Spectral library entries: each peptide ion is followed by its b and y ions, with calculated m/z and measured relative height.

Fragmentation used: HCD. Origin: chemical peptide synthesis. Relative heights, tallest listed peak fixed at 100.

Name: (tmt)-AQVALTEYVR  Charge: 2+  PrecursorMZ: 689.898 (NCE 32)
175.119 | 100 <y1>
274.187 | 8 <y2>
301.207 | 55 <b1>
429.266 | 59 <b2>
437.251 | 46 <y3>
528.334 | 46 <b3>
566.293 | 5 <y4>
599.371 | 61 <b4>
667.341 | 13 <y5>
712.456 | 45 <b5>
780.425 | 14 <y6>
813.503 | 25 <b6>
851.462 | 36 <y7>
942.546 | 64 <b7>
950.531 | 27 <y8>
1078.589 | 38 <y9>
1105.609 | 29 <b8>
1204.677 | 18 <b9>

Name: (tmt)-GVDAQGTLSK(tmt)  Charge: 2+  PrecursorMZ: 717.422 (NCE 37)
287.192 | 23 <b1>
376.276 | 24 <y1>
386.260 | 18 <b2>
463.308 | 30 <y2>
501.287 | 100 <b3>
572.324 | 17 <b4>
576.392 | 15 <y3>
677.440 | 9 <y4>
700.383 | 24 <b5>
734.461 | 30 <y5>
757.404 | 10 <b6>
858.452 | 16 <b7>
862.520 | 12 <y6>
933.557 | 45 <y7>
971.536 | 11 <b8>
1048.584 | 15 <y8>
1058.568 | 9 <b9>
1147.652 | 5 <y9>

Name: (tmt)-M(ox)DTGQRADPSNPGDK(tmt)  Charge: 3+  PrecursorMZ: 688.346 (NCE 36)
323.192 | 8 <y4^2>
376.276 | 35 <y1>
377.206 | 2 <b1>
380.214 | 1 <y5^2>
467.734 | 2 <b6^2>
472.256 | 2 <y7^2>
492.233 | 6 <b2>
529.769 | 10 <y8^2>
548.324 | 5 <y3>
560.766 | 70 <b8^2>
593.280 | 1 <b3>
643.339 | 6 <y10^2>
645.377 | 38 <y4>
650.302 | 1 <b4>
709.830 | 3 <b11^2>
735.879 | 14 <y12^2>
759.420 | 6 <y5>
786.402 | 26 <y13^2>
843.916 | 9 <y14^2>
846.452 | 4 <y6>
943.505 | 100 <y7>
1058.532 | 2 <y8>
1120.525 | 2 <b8>
1129.569 | 2 <y9>

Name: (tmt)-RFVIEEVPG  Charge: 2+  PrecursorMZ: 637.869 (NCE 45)
173.092 | 100 <y2>
272.160 | 1 <y3>
373.250 | 8 <b4^2>
386.271 | 13 <b1>
437.771 | 38 <b5^2>
502.292 | 14 <b6^2>
533.340 | 4 <b2>
632.408 | 10 <b3>
745.492 | 7 <b4>
874.535 | 25 <b5>
1003.577 | 17 <b6>

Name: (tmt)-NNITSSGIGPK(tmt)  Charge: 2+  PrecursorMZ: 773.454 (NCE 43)
344.213 | 64 <b1>
376.276 | 30 <y1>
458.256 | 100 <b2>
473.328 | 46 <y2>
530.350 | 64 <y3>
571.340 | 31 <b3>
643.434 | 8 <y4>
672.388 | 16 <b4>
700.456 | 9 <y5>
759.420 | 9 <b5>
787.488 | 7 <y6>
846.452 | 9 <b6>
874.520 | 7 <y7>
903.473 | 20 <b7>
975.567 | 7 <y8>
1016.557 | 5 <b8>
1073.579 | 3 <b9>
1088.651 | 1 <y9>

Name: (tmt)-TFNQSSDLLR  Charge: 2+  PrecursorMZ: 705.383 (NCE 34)
175.119 | 71 <y1>
288.203 | 7 <y2>
331.218 | 28 <b1>
401.287 | 100 <y3>
478.286 | 12 <b2>
516.314 | 3 <y4>
592.329 | 11 <b3>
603.346 | 3 <y5>
690.378 | 12 <y6>
720.388 | 11 <b4>
807.420 | 5 <b5>
818.437 | 3 <y7>
894.452 | 2 <b6>
932.480 | 6 <y8>
1009.479 | 45 <b7>
1079.548 | 12 <y9>
1122.563 | 13 <b8>
1235.647 | 9 <b9>

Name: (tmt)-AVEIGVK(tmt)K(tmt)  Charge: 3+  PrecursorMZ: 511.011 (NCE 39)
301.207 | 83 <b1>
367.270 | 5 <y2^2>
376.276 | 70 <y1>
400.276 | 47 <b2>
416.805 | 9 <y3^2>
445.315 | 28 <y4^2>
501.857 | 31 <y5^2>
529.318 | 100 <b3>
566.379 | 20 <y6^2>
615.913 | 21 <y7^2>
642.402 | 27 <b4>
699.424 | 52 <b5>
733.534 | 29 <y2>
798.492 | 26 <b6>
832.602 | 6 <y3>
889.624 | 30 <y4>
1002.708 | 12 <y5>
1131.750 | 5 <y6>

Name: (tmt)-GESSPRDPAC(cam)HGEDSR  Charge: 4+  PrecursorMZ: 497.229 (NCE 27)
262.151 | 54 <y2>
350.654 | 13 <y6^2>
377.178 | 3 <y3>
416.234 | 7 <b2>
422.230 | 1 <b6^2>
430.669 | 4 <y7^2>
475.224 | 17 <b11^3>
479.743 | 94 <b7^2>
494.232 | 11 <b12^3>
503.266 | 1 <b3>
506.221 | 6 <y4>
514.714 | 65 <y9^2>
524.227 | 10 <y14^3>
528.270 | 3 <b8^2>
537.246 | 7 <b13^3>
563.242 | 34 <y5>
563.788 | 21 <b9^2>
575.588 | 100 <b14^3>
590.298 | 2 <b4>
604.599 | 1 <b15^3>
643.803 | 37 <b10^2>
700.301 | 6 <y6>
712.333 | 1 <b11^2>
860.332 | 1 <y7>

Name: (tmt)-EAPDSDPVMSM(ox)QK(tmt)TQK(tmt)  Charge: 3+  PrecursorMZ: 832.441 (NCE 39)
359.213 | 78 <b1>
376.276 | 29 <y1>
430.250 | 68 <b2>
481.824 | 7 <y4^2>
504.334 | 14 <y2>
527.303 | 3 <b3>
545.853 | 7 <y5^2>
605.382 | 23 <y3>
642.330 | 41 <b4>
662.887 | 3 <y7^2>
729.362 | 7 <b5>
844.389 | 100 <b6>
927.497 | 3 <y12^2>
941.441 | 3 <b7>
962.640 | 6 <y4>
1033.537 | 3 <y14^2>
1040.510 | 10 <b8>
1090.698 | 4 <y5>
1258.582 | 1 <b10>

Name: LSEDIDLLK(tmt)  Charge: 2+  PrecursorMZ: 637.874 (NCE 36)
201.123 | 27 <b2>
330.166 | 5 <b3>
376.276 | 85 <y1>
445.193 | 27 <b4>
489.360 | 73 <y2>
602.444 | 54 <y3>
673.304 | 3 <b6>
717.471 | 100 <y4>
830.555 | 20 <y5>
945.582 | 16 <y6>
1074.624 | 6 <y7>
1161.656 | 5 <y8>